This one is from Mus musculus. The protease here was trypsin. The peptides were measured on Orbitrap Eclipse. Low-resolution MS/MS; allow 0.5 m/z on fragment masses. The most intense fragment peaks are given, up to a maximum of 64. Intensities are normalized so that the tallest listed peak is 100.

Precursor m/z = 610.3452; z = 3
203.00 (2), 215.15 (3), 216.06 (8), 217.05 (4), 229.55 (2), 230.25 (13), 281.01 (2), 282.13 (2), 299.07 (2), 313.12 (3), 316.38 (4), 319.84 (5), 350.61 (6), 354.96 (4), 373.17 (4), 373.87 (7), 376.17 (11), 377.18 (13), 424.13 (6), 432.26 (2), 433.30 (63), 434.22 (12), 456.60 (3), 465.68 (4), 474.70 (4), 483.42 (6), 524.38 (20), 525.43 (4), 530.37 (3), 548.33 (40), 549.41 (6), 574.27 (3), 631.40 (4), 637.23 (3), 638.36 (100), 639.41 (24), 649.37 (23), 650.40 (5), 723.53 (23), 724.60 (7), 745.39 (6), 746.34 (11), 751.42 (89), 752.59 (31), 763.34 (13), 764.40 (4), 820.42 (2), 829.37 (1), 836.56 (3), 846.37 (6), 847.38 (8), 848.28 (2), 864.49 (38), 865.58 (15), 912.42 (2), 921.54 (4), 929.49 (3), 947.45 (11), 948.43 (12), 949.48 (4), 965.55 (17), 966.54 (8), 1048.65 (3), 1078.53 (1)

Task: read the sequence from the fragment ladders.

For the precursor at m/z 610.3452 in charge state 3+, the neutral mass is 1828.014 Da.

For the y series, read from the C-terminus and start from water plus a proton (19.018):
y1 376.17: +357.15 = K(+229.16)
y2 433.30: +57.13 = G
y3 548.33: +115.03 = D
y4 649.37: +101.04 = T
y5 763.34: +113.97 = N
y? 1078.53: +315.19 = a gap, perhaps E + W
Remaining mass between the last y ion and MH+: 750.49 = a stretch of undetermined residues

b ladder, starting at 1.007 for a proton, read from the N-terminus:
b1 377.18: +376.17 = F with the terminal +229.16
b2 524.38: +147.20 = F
b3 638.36: +113.98 = N
b4 751.42: +113.06 = L/I

Reading, N- to C-terminus: (+229.16)-FFNL[315.19 Da]NTDGK(+229.16) (unresolved stretches are given as masses). I and L are not distinguished.

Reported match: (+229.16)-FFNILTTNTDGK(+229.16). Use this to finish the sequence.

315.19 Da is LTT, whose residues add up to 315.179.
Its calculated mass is 1828.014 Da, and the precursor gives 1828.014.

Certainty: secure, 99%
Assigned peaks: 376.17 is y1, 433.30 is y2, 548.33 is y3, 649.37 is y4, 763.34 is y5, 1078.53 is y8, 377.18 is b1, 524.38 is b2, 638.36 is b3, 751.42 is b4, 530.37 is y3-H2O, 631.40 is y4-H2O, 745.39 is y5-H2O, 746.34 is y5-NH3, 847.38 is y6-NH3, 947.45 is y7-H2O, 948.43 is y7-NH3, 723.53 is a4, 836.56 is a5, 864.49 is y6 or b5, 965.55 is y7 or b6, 434.22 is y2 isotope, 525.43 is b2 isotope, 549.41 is y3 isotope, 639.41 is b3 isotope, 650.40 is y4 isotope, 752.59 is b4 isotope, 764.40 is y5 isotope, 848.28 is y6-NH3 isotope, 949.48 is y7-NH3 isotope